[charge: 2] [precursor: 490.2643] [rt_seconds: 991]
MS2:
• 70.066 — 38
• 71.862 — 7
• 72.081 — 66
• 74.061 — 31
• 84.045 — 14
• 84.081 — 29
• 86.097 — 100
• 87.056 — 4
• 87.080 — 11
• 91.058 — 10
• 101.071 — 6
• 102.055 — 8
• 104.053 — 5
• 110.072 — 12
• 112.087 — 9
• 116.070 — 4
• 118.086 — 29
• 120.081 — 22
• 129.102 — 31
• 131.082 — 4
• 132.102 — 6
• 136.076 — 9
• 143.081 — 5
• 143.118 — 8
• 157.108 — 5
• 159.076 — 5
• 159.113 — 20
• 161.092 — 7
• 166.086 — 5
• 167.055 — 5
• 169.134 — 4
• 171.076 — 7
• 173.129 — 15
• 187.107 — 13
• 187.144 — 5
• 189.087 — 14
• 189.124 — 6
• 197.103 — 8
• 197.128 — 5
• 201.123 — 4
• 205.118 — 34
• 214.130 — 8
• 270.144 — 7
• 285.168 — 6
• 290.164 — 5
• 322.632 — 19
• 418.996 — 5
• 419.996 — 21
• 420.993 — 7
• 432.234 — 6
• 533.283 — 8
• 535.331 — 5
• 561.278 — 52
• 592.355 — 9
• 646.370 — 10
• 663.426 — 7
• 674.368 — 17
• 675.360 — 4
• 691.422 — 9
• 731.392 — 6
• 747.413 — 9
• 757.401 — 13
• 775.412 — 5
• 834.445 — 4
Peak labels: 118.086 y1 +V | 205.118 y2 +S | 285.168 b2 +RQ | 432.234 b3 +F | 561.278 b4 +E | 674.368 b5 +I | 775.412 b6 +T | 187.107 y2-H2O | 757.401 b6-H2O | 533.283 a4 | 646.370 a5 | 747.413 a6 | 161.092 int TS-CO | 171.076 int TS-H2O | 189.087 int TS | 72.081 V immonium | 74.061 T immonium | 84.045 E-H2O immonium | 86.097 L/I immonium | 101.071 Q immonium | 102.055 E immonium | 112.087 R-NH3 immonium | 120.081 F immonium
Shortlist:
  RQFEITSV - 0.99
Calculated mass: 978.5134 Da
Mass error: +0.6 ppm
Bond coverage: 6 of 7
Protein: Supervillin (SVIL, O95425)
Position in protein: 1745-1752
Protein's organism: Homo sapiens

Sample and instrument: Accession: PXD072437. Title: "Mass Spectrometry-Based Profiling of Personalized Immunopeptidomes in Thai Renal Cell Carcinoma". The biological source of the sample is Homo sapiens. Recorded for this sample: material: kidney tumour tissue; clinical group: renal cell carcinoma; extract: HLA class I immunopeptides (W6/32 immunoprecipitation); fraction: 3. The analysis was done without digesting the sample with a protease. Spectra were acquired on Q Exactive HF.